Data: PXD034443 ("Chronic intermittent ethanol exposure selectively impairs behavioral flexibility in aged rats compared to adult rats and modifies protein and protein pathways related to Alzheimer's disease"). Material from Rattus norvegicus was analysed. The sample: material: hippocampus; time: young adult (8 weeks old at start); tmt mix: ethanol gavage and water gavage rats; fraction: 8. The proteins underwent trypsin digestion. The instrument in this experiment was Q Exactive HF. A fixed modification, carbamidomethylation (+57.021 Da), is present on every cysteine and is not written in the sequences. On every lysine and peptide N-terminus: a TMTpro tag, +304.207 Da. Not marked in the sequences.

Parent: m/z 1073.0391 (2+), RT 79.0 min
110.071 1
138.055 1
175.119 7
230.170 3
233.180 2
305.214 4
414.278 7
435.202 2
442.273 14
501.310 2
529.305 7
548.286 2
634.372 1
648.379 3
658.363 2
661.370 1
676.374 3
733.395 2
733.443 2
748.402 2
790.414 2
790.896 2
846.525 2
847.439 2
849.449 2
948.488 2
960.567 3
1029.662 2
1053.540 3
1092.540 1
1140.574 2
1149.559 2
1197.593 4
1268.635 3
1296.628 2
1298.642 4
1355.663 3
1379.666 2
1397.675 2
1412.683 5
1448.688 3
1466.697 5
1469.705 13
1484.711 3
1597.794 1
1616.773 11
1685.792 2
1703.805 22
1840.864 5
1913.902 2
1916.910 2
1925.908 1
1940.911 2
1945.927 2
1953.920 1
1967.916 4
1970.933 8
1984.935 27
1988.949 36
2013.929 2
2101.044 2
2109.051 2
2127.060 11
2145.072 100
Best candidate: HSFGGGTGSGFTSLLMER
Chance of being right: 0.99
Alternative assignments: none
Modifications: only the fixed ones | Molecular formula: C87[13C]7H146N24[15N]2O29S | Calculated monoisotopic mass: 2144.0645 Da | Peptide ends: one end was not made by the enzyme | Order not fixed by the main ion series: M16-E17
Fragment annotation: 110.071 H immonium, 175.119 y1, 305.214 intact tag, 414.278 a1, 435.202 y3, 442.273 b1, 501.310 a2, 529.305 b2, 548.286 y4, 648.379 a3, 658.363 b3-H2O, 661.370 y5, 676.374 b3, 733.395 b4, 748.402 y6, 790.414 b5, 847.439 b6, 849.449 y7, 948.488 b7, 1053.540 y9, 1092.540 b9, 1140.574 y10, 1149.559 b10, 1197.593 y11, 1268.635 a11, 1296.628 b11, 1298.642 y12, 1355.663 y13, 1379.666 b12-H2O, 1397.675 b12, 1412.683 y14, 1466.697 b13-H2O, 1469.705 y15, 1484.711 b13, 1597.794 b14, 1616.773 y16, 1685.792 y17-H2O, 1703.805 y17, 2145.072 precursor